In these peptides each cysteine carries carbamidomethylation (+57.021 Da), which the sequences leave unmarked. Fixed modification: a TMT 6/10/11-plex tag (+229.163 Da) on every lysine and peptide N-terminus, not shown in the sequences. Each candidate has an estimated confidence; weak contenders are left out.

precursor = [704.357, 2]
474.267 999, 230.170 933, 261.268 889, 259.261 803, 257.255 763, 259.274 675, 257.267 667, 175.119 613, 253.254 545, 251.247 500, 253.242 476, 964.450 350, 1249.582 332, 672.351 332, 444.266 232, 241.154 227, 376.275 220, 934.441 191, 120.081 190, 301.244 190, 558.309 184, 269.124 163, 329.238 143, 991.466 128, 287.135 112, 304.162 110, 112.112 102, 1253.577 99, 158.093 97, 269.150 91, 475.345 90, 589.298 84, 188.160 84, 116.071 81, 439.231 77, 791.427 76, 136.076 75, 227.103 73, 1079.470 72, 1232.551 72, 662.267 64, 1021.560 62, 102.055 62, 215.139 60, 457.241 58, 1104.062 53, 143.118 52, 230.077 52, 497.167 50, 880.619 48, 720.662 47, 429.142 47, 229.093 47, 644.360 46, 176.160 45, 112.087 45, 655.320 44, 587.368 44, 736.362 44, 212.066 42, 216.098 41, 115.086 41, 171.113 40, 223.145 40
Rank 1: VDNNFDGLER
Probability: 99%
Also possible: n/a
Monoisotopic mass: 1406.6993 Da | Explained intensity: 40% | Cleavages seen: 9 of 9 | Measured neutral mass: 1406.699 Da | Order taken from the database: none
Annotated peaks: 102.06 (Imm-E) | 112.09 (Imm-R-NH3) | 120.08 (Imm-F) | 158.09 (y1-NH3) | 175.12 (y1) | 230.17 (cleaved tag) | 287.14 (y2-NH3) | 301.24 (a1) | 304.16 (y2) | 329.24 (b1) | 444.27 (b2) | 457.24 (y4-NH3) | 474.27 (y4) | 558.31 (b3) | 589.30 (y5) | 644.36 (a4) | 655.32 (b4-NH3) | 672.35 (b4) | 736.36 (y6) | 934.44 (b6) | 964.45 (y8) | 991.47 (b7) | 1079.47 (y9)

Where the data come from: The material is from Mytilus galloprovincialis. The study tests how two cryoprotectants, dimethyl sulfoxide and ethylene glycol, affect Mediterranean mussel oocytes, either alone with flash freezing or followed by monitored slow freezing, against seawater controls. Oocytes from four females were split into five treatments. The 20 samples were TMT-labelled and pooled, so each run holds a mix of conditions. Conditions of this sample: material: oocytes; multiplexed conditions: seawater control, DMSO 1.5 M, ethylene glycol 1.5 M, each cryoprotectant with flash freezing or monitored slow freezing; fraction: 1. Enzymatic digestion was performed using trypsin. Recorded on LTQ Orbitrap Elite.